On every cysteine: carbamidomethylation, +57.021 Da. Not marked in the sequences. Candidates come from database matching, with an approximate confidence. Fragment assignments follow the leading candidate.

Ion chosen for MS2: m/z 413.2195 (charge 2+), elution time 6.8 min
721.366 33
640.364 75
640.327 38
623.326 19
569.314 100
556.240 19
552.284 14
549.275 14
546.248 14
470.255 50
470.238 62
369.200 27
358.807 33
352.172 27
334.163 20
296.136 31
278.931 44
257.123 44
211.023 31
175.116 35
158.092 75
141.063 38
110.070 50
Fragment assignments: 110.070: Imm-H | 158.092: a2 | 175.116: y1 | 257.123: b3 | 296.136: internal TGH | 352.172: y3-NH3 | 369.200: y3 | 470.255: y4 | 552.284: y5-NH3 | 569.314: y5 | 623.326: y6-NH3 | 640.364: y6
Possible sequences:
- NAAVTGHR (prob. 99%)
Mass error: -1.0 ppm | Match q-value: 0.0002 | Observed mass: 824.424 Da | Residues whose order the peaks leave open: N1-A2, G6-H7

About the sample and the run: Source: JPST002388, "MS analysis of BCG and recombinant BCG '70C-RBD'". Sauton medium cultures; culture filtrate and cell lysate separated by SDS-PAGE; 40 and 60 kDa bands excised, reduced, alkylated, in-gel trypsin digestion; nanoLC on TripleTOF 5600+ in data-dependent mode. The digesting enzyme was trypsin. Note that the instrument was TripleTOF 5600.